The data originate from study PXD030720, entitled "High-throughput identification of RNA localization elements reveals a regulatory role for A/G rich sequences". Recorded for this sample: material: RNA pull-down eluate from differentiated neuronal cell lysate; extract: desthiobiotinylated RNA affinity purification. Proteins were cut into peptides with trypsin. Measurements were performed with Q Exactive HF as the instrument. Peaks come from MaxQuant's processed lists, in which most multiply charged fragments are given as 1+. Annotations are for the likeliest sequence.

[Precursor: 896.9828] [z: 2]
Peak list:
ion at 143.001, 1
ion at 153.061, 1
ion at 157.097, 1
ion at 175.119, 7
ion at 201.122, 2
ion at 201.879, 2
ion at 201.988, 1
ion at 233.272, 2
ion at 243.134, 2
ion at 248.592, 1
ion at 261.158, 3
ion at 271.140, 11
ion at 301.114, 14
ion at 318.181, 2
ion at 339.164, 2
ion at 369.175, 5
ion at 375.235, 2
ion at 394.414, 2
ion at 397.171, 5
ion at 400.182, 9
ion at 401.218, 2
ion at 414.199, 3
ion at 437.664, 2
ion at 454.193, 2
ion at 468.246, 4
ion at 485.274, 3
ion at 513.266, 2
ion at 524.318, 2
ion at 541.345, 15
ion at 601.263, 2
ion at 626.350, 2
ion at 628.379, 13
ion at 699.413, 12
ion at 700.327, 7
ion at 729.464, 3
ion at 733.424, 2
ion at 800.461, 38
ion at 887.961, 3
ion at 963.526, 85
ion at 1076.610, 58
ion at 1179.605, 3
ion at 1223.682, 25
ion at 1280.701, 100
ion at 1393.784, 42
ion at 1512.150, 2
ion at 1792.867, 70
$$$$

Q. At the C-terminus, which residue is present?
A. That is arginine (R).

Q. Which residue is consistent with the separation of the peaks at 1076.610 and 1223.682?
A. The residue matching the gap of 147.072 is phenylalanine (F), residue mass 147.068.

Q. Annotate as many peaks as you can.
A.
| m/z | ion |
|---|---|
| 175.119 | y(1) +R |
| 541.345 | y(5) |
| 628.379 | y(6) +S |
| 699.413 | y(7) +A |
| 800.461 | y(8) +T |
| 963.526 | y(9) +Y |
| 1076.610 | y(10) +L |
| 1223.682 | y(11) +F |
| 1280.701 | y(12) +G |
| 1393.784 | y(13) +L |
| 157.097 | b(2) +VG |
| 271.140 | b(3) +N |
| 400.182 | b(4) +E |
| 513.266 | b(5) +L |
| 524.318 | y(5)-17 |
| 700.327 | b(7)-17 |
| 485.274 | a(5) |
| 243.134 | int. EL |
| 261.158 | int. FL |
| 301.114 | int. GNE |
| 318.181 | int. LGF |
| 414.199 | int. GNEL |

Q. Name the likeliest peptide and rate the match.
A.
1) VGNELGFLYTASGPLVR | 99%

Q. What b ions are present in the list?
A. b2, b3, b4 and b5.

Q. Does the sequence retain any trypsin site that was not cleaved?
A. No site was missed.

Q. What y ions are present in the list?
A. y1, y5, y6, y7, y8, y9, y10, y11, y12 and y13.

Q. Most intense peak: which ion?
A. The peak at m/z 1280.701 is assigned to y(12), which represents the last 12 residues (GFLYTASGPLVR), charge 1+.